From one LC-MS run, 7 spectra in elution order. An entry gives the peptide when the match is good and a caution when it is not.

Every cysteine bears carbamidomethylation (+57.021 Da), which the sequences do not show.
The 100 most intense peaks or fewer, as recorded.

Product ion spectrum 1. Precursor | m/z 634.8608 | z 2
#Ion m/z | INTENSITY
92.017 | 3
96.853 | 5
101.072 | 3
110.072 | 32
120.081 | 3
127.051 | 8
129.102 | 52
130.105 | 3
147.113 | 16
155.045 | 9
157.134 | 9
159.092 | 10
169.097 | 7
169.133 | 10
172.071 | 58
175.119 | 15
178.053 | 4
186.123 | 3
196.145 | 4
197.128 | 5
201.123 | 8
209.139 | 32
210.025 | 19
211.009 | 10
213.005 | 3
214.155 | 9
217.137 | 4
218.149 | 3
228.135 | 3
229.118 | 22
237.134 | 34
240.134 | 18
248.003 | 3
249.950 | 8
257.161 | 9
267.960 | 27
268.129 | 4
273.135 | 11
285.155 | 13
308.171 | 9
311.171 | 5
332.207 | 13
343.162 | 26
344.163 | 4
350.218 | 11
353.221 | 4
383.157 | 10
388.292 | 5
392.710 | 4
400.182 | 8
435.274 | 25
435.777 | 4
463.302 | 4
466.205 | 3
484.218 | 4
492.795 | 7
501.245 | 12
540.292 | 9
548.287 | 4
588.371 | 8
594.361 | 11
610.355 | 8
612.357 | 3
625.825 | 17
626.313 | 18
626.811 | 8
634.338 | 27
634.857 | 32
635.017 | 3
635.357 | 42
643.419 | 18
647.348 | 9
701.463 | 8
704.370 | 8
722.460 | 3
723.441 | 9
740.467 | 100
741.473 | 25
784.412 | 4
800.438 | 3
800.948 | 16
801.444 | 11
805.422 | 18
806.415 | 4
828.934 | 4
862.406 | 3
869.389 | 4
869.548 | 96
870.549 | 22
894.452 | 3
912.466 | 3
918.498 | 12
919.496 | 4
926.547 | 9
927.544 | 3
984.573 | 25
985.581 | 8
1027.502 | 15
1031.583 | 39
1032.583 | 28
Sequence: GNLDPALAEKIK (good)
Formula: C56H97N15O18 | Matched intensity: 31% | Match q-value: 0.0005
Peak annotations:
129.102,y1-H2O
130.105,y1-H2O M+1
147.113,y1
155.045,b2-NH3
172.071,b2
257.161,a3
268.129,b3-NH3
285.155,b3
343.162,int(NLD)
344.163,int(NLD) M+1
353.221,int(PALA)
383.157,b4-NH3
388.292,y3
400.182,b4
435.274,y8++
435.777,y8++ M+1
492.795,y9++
588.371,y5
610.355,int(PALAEK)
869.548,y8
870.549,y8 M+1
984.573,y9
985.581,y9 M+1

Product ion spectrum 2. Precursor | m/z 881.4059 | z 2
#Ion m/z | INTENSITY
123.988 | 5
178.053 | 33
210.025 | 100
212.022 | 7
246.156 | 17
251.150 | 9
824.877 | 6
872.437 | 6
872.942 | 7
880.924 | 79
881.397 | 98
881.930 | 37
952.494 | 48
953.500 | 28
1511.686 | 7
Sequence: LHTELDNADGYTADAR (tentative)
Peak annotations:
246.156,y2
251.150,b2
824.877,y15++
1511.686,y14

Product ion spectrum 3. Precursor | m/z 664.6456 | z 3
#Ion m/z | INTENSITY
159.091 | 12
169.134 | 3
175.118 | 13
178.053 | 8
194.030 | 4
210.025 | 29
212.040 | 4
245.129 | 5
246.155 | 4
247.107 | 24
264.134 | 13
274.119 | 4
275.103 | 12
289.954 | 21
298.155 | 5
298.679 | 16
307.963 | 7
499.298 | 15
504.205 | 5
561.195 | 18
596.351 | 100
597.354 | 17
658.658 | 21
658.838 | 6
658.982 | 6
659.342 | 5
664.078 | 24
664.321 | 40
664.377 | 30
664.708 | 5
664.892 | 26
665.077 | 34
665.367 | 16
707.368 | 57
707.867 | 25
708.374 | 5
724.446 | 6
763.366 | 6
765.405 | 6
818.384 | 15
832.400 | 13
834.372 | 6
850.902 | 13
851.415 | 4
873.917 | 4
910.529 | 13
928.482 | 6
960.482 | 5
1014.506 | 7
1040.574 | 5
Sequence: QYGDDPGGYEWKPPAGVR (good)
Formula: C90H126N24O28 | Matched intensity: 47% | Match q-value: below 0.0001
Peak annotations:
159.091,imm(W)
175.118,y1
264.134,a2
274.119,b2-H2O
275.103,b2-NH3
298.679,y6++
499.298,y5
504.205,int(PGGYE)
561.195,b5-H2O
596.351,y6
597.354,y6 M+1
658.838,y12++
659.342,y12++ M+1
707.368,y13++
707.867,y13++ M+1
708.374,y13++ M+2
724.446,y7
850.902,y16++
910.529,y8

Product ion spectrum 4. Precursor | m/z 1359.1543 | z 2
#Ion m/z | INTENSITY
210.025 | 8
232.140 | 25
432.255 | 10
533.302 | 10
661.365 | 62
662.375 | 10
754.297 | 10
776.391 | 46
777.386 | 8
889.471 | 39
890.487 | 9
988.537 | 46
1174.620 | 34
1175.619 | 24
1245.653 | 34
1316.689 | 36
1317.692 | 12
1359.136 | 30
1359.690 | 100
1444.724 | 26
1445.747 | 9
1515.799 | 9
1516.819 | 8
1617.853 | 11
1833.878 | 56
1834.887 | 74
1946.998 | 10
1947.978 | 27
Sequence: AGGAVNDDALGCTAQAAWVIDGATSIGR (good)
Formula: C113H181N35O41S | Matched intensity: 67% | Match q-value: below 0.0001
Peak annotations:
232.140,y2
432.255,y4
533.302,y5
661.365,y7
754.297,b9-NH3
776.391,y8
889.471,y9
988.537,y10
1174.620,y11
1175.619,y11 M+1
1245.653,y12
1316.689,y13
1317.692,y13 M+1
1515.799,y15
1833.878,y18
1834.887,y18 M+1

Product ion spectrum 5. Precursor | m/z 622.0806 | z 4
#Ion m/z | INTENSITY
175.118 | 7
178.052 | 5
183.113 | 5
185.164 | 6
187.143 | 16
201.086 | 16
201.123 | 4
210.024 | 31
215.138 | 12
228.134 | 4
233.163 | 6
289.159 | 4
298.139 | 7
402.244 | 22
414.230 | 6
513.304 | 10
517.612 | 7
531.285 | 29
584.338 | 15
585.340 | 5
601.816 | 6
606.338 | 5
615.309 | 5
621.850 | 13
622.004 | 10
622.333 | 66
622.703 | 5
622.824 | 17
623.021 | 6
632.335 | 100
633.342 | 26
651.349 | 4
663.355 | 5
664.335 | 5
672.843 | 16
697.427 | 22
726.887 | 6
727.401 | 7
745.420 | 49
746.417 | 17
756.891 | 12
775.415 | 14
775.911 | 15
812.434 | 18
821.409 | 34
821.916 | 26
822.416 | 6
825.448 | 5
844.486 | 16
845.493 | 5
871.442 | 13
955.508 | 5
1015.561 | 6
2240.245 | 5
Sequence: KGDIVAIDGKDMTPAEVLTELNR (firm)
Formula: C106H181N29O37S | Matched intensity: 64% | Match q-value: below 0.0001
Peak annotations:
175.118,y1
187.143,int(LT-CO)
201.086,int(AE)
215.138,int(LT)
228.134,int(LN)
289.159,y2
298.139,int(PAE)
402.244,y3
414.230,b4
513.304,b5
531.285,y4
584.338,b6
585.340,b6 M+1
615.309,y5-NH3
632.335,y5
633.342,y5 M+1
664.335,b13-NH3++
672.843,b13++
697.427,b7
727.401,y6-H2O
745.420,y6
746.417,y6 M+1
756.891,b15++
821.409,b16++
821.916,b16++ M+1
822.416,b16++ M+2
844.486,y7
845.493,y7 M+1
955.508,y8-H2O

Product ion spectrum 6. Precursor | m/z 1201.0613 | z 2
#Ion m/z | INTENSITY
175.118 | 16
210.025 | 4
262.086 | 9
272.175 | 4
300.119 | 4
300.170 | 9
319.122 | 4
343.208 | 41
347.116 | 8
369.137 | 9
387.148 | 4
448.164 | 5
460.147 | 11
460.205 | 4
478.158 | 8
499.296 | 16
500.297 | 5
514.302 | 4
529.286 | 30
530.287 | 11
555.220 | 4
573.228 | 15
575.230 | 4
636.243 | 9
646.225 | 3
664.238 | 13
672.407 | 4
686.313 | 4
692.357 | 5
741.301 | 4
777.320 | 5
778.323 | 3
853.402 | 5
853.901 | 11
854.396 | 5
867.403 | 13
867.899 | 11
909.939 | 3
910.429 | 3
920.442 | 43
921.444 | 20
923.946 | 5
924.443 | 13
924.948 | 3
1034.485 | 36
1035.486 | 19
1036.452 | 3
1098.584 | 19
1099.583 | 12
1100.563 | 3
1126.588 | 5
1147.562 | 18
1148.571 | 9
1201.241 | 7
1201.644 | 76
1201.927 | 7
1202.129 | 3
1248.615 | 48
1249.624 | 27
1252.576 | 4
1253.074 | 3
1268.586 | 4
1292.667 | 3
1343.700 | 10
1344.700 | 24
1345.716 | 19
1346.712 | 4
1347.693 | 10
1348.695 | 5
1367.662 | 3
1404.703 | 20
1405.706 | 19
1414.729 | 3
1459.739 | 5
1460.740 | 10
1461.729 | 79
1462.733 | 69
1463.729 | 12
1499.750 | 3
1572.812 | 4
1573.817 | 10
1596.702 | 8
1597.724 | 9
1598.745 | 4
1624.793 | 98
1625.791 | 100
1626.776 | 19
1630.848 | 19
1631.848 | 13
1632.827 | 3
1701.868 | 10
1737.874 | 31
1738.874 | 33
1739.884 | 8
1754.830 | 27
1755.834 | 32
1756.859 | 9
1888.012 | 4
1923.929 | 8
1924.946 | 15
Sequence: DTTCWIYGGVTLNPMYWPAR (firm)
Formula: C110H157N27O30S2 | Matched intensity: 60% | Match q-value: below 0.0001
Peak annotations:
175.118,y1
262.086,int(TC)
272.175,int(WI-CO)
300.119,b3-H2O
300.170,int(WI)
319.122,int(CW-CO)
343.208,y3
347.116,int(CW)
448.164,int(TCW)
460.147,b4-H2O
478.158,b4
529.286,y4
530.287,y4 M+1
636.243,a5
646.225,b5-H2O
664.238,b5
777.320,b6
778.323,b6 M+1
920.442,y7
921.444,y7 M+1
1034.485,y8
1035.486,y8 M+1
1147.562,y9
1148.571,y9 M+1
1248.615,y10
1249.624,y10 M+1
1347.693,y11
1348.695,y11 M+1
1404.703,y12
1405.706,y12 M+1
1461.729,y13
1462.733,y13 M+1
1463.729,y13 M+2
1624.793,y14
1625.791,y14 M+1
1737.874,y15
1738.874,y15 M+1
1739.884,y15 M+2

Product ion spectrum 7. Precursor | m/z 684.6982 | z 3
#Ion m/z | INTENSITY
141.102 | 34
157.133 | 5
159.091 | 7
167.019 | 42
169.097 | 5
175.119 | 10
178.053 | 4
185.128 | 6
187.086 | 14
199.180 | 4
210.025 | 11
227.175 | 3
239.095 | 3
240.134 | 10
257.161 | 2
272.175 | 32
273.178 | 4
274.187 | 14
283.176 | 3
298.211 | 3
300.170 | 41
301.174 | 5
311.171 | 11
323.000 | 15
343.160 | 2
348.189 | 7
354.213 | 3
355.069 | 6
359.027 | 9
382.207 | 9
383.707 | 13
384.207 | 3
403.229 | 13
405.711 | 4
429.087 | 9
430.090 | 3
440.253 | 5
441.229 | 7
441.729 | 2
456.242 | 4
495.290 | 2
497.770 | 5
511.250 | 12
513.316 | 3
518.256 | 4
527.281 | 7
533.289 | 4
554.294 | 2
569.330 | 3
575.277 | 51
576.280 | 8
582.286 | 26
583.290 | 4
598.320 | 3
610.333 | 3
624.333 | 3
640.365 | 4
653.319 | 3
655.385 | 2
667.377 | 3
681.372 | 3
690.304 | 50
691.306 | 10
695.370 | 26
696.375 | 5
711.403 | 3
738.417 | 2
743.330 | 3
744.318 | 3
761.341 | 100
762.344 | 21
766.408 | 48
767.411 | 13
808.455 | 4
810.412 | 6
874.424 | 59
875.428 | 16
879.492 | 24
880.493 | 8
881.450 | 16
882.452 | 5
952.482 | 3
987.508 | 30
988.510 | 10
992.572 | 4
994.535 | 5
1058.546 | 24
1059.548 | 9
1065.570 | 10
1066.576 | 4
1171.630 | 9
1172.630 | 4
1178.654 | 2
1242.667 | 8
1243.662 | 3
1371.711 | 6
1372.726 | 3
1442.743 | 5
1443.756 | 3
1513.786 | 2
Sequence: LWPAAAAEALALLADGDEVR (firm)
Formula: C92H146N24O29 | Matched intensity: 66% | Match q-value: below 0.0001
Peak annotations:
141.102,int(PA-CO)
157.133,int(AL-CO)
159.091,imm(W)
169.097,int(PA)
175.119,y1
185.128,int(AL)
199.180,int(LL-CO)
227.175,int(LL)
240.134,int(PAA)
257.161,y2-NH3
272.175,a2
273.178,a2 M+1
274.187,y2
298.211,int(LAL)
300.170,b2
301.174,b2 M+1
311.171,int(PAAA)
343.160,int(AAAE)
382.207,int(PAAAA)
403.229,y3
511.250,int(PAAAAE)
518.256,y4
575.277,y5
576.280,y5 M+1
610.333,b6
681.372,b7
690.304,y6
691.306,y6 M+1
743.330,y7-H2O
744.318,y7-NH3
761.341,y7
762.344,y7 M+1
810.412,b8
874.424,y8
875.428,y8 M+1
881.450,b9
882.452,b9 M+1
987.508,y9
988.510,y9 M+1
994.535,b10
1058.546,y10
1059.548,y10 M+1
1065.570,b11
1066.576,b11 M+1
1171.630,y11
1172.630,y11 M+1
1178.654,b12
1242.667,y12
1243.662,y12 M+1
1371.711,y13
1372.726,y13 M+1
1442.743,y14
1443.756,y14 M+1
1513.786,y15

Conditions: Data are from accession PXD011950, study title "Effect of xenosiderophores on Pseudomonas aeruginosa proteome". Species of origin: Pseudomonas aeruginosa PAO1. Cells lysed by sonication; protein precipitated with ammonium acetate in methanol, reduced, alkylated and digested with trypsin; nanoLC-MS/MS on an EASY-nLC 1000 with a Q Exactive Plus, label-free shotgun proteomics. The sample: strain: PAO1; material: cell lysate; medium: iron-starvation medium. Proteins were proteolysed with trypsin.